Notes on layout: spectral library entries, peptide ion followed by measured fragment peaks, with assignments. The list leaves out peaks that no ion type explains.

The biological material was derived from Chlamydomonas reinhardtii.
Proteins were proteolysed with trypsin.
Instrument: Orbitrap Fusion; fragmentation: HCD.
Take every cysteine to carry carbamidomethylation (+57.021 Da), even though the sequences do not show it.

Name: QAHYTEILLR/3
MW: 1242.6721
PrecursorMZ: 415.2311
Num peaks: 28
110.071 21 immonium H
136.076 18 immonium Y
158.093 5 y1-NH3
175.119 44 y1
199.180 9 IL-CO internal
201.147 5 y3^2+
209.103 6 AH internal
227.175 7 IL internal
231.098 4 TE internal
271.176 10 y2-NH3
288.203 49 y2
301.129 6 HY internal
319.151 20 b3-H2O
320.135 39 b3-NH3
337.162 8 b3
384.260 4 y3-NH3
401.287 100 y3
483.199 10 b4-NH3
500.227 5 b4
514.371 37 y4
584.245 9 b5-NH3
643.413 19 y5
712.306 9 b6-H2O
713.290 14 b6-NH3
730.315 10 b6
744.462 15 y6
826.374 5 b7-NH3
907.525 11 y7
Probability: 99%

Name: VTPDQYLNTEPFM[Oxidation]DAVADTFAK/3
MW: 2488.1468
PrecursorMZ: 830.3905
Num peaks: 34
147.113 8 y1
173.129 20 a2
201.123 23 b2
216.098 9 NT internal
217.133 13 PF-CO internal
218.150 14 y2
244.092 8 DQ internal
245.128 15 PF internal
341.145 29 PDQ internal
365.218 10 y3
392.164 13 PFM[Oxidation] internal
466.266 19 y4
504.208 16 PDQY internal
507.190 26 PFM[Oxidation]D internal
541.262 7 b5
578.227 10 PFM[Oxidation]DA internal
581.294 10 y5
617.293 11 PDQYL internal
632.813 15 y12-CH4SO^2+
652.329 48 y6
664.813 100 y12^2+
704.325 10 b6
729.337 7 y13^2+
731.334 7 y19^3+
751.399 39 y7
799.397 8 b7-H2O
817.407 12 b7
822.435 23 y8
827.876 7 y15-H2O^2+
937.464 30 y9
1020.503 7 y10-CH4SO
1084.495 22 y10
1161.542 10 b10
1328.615 29 y12
Probability: 99%